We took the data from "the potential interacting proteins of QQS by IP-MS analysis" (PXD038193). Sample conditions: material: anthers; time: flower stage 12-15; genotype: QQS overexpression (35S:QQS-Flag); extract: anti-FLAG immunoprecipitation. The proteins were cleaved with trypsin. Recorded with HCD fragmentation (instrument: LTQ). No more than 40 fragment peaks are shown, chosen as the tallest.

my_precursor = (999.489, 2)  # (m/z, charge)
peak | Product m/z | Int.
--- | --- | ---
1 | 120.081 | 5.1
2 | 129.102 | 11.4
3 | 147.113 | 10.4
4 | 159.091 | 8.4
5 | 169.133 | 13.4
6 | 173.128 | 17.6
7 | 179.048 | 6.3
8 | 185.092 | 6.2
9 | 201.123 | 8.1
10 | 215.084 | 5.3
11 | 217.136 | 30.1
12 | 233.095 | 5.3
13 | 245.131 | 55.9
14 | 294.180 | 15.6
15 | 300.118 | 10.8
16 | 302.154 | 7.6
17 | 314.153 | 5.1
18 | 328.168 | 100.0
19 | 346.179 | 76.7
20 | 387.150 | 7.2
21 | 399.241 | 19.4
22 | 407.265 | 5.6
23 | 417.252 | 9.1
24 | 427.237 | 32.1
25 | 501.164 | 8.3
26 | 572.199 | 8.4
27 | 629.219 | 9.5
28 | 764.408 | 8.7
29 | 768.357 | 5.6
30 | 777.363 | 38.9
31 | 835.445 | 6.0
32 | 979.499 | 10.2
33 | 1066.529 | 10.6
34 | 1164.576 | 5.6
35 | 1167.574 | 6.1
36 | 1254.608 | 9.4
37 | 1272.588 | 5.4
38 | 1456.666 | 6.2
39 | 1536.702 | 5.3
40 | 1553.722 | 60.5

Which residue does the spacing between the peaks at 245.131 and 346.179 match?
Observed 101.048, residue mass 101.048, matched to threonine (T).

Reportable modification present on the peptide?
Negative.

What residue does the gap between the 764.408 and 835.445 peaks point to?
The difference is 71.037, which corresponds to alanine (A), residue mass 71.037.

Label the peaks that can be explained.
mz,ion
328.168,b3-H2O+
346.179,b3+
1553.722,y15+
245.131,b2+
777.363,y15++
427.237,b4-H2O+
217.136,a2+
173.128,int(TV-CO)
294.180,y2+
129.102,y1-H2O+
300.118,int(PSD)
1066.529,y10+
147.113,y1+
979.499,y9+
1254.608,y12+
764.408,y6+
159.091,immonium W
201.123,int(TV)
387.150,int(PSDS)
185.092,int(PS)
1456.666,y14+
1167.574,y11+
835.445,y7+
407.265,y3+
768.357,y15-H2O++
233.095,int(MT)
1536.702,y15-NH3+
215.084,int(MT-H2O)
120.081,immonium F

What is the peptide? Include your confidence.
LMTVPSDSTSGSAGNWLFK
Reliability: 99%

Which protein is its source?
26S proteasome non-ATPase regulatory subunit 2 homolog B (RPN1B, Q6XJG8), residues 388 to 406; the same sequence is also encoded elsewhere (other genes: 2).

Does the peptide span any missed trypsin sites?
No, none.